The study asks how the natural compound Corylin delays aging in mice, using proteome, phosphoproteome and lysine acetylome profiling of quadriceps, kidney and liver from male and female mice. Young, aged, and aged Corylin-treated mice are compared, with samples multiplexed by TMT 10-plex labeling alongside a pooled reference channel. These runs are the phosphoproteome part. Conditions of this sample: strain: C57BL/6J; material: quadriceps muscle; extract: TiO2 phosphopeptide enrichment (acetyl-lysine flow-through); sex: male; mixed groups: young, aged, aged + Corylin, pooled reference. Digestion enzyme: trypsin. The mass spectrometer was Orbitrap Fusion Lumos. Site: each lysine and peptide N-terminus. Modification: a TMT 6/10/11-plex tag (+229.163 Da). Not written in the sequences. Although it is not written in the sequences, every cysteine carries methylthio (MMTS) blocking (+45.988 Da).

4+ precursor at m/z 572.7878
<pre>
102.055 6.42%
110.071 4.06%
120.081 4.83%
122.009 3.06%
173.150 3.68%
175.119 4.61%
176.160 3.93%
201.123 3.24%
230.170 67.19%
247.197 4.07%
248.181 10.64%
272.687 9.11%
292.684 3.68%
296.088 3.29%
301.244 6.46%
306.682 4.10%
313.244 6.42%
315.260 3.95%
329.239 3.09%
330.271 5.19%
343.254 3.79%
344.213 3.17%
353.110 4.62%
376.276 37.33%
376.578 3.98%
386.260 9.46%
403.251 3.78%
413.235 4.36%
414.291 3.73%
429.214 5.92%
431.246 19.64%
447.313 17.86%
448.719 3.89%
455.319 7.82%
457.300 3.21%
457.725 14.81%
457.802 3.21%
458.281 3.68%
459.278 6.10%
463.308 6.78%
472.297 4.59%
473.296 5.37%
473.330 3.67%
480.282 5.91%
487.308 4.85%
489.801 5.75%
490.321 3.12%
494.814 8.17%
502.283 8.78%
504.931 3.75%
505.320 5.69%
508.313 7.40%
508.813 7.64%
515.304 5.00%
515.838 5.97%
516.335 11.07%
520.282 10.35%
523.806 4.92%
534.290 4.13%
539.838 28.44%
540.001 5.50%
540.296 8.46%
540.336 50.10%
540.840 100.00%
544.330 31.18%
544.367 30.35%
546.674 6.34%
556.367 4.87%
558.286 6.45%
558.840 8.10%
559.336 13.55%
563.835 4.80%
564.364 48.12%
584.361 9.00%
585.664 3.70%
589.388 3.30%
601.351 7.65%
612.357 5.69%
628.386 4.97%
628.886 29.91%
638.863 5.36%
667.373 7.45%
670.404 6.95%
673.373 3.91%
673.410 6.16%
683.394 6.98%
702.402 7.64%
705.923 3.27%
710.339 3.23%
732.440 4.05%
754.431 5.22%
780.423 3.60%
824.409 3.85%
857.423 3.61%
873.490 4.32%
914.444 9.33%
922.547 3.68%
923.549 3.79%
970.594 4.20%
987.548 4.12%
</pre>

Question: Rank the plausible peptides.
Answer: GGSLES[Phospho]DGCPKEPAK
Assignment confidence: confident, 99%

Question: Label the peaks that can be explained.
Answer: 102.055 -> imm. E; 230.170 -> cleaved tag; 272.687 -> y3²⁺; 344.213 -> b2; 376.276 -> y1; 376.578 -> y6³⁺; 403.251 -> a3; 413.235 -> b3-H2O; 431.246 -> b3; 447.313 -> y2; 515.838 -> y5²⁺; 516.335 -> a4; 544.330 -> b4; 544.367 -> y3; 564.364 -> y6²⁺; 584.361 -> int(PKE); 638.863 -> y7²⁺; 667.373 -> y8²⁺; 673.373 -> b5; 673.410 -> y4; 857.423 -> b7-H3PO4; 914.444 -> b8-H3PO4

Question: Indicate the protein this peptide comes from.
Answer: Methyl-CpG-binding protein 2 (Mecp2, Q9Z2D6), residues 419 to 433.